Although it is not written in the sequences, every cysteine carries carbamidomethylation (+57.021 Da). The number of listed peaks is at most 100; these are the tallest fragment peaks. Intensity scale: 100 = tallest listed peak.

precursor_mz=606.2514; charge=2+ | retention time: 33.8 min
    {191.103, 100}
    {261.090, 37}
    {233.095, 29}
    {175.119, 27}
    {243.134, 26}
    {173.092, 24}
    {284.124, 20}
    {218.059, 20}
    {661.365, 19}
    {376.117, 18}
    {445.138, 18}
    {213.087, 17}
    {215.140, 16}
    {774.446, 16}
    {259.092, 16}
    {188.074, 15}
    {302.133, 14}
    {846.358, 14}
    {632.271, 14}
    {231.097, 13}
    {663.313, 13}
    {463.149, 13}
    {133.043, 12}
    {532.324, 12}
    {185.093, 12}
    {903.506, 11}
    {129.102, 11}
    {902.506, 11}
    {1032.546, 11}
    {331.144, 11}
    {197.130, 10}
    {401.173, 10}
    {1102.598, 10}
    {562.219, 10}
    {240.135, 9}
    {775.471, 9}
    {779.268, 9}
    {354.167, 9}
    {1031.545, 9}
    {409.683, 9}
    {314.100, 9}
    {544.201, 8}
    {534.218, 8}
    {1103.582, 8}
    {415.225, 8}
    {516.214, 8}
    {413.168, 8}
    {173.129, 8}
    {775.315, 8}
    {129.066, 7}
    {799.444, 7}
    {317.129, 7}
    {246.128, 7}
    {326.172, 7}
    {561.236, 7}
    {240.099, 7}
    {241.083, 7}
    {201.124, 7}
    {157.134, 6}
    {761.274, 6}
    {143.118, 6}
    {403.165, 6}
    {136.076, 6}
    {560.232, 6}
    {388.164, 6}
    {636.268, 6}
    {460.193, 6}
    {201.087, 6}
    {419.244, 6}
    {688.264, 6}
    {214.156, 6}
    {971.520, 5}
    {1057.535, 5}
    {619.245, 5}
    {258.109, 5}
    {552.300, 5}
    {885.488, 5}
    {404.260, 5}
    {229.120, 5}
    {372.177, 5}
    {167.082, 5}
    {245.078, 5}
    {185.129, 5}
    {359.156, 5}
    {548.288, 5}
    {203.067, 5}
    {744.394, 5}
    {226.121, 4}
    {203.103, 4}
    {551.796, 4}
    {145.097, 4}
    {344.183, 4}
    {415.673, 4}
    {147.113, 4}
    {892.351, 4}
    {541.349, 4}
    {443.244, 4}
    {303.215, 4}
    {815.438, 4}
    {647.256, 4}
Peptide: MEDSVGCLETA (firm, 99%)
PTMs: only the fixed ones
Molecular formula: C47H78N12O21S2
Calculated mass: 1210.4846 Da
Bond coverage: 8 of 10
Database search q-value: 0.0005
Protein match: Myosin-9 (MYH9, P35579)
Position in protein: 1373-1383
Observed mass: 1210.488 Da
Termini: one end was not made by the enzyme
Residues whose order the peaks leave open: M1-E2, T10-A11
Fragment ions:
y2 191.103
b2 261.090
b3 376.117
b4 463.149
b5 562.219
b6 619.245
b7 779.268
b8 892.351
y2-H2O 173.092
y3-H2O 302.133
y6-H2O 632.271
b4-H2O 445.138
b5-H2O 544.201
a2 233.095
internal VGC 317.129
internal LET-H2O 326.172
internal GCL 331.144
internal LET 344.183
internal DSVG 359.156
internal CLE 403.165
immonium C(cam) 133.043

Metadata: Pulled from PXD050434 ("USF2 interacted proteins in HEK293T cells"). The sample originates from Homo sapiens. Conditions of this sample: strain: HEK293T; material: cells; genotype: overexpression of GFP-USF2; treatment: GFP-Trap pull-down (bait GFP-USF2); extract: GFP-Trap eluate. The enzyme used for digestion was trypsin. Recorded with HCD fragmentation (instrument: Orbitrap Exploris 240).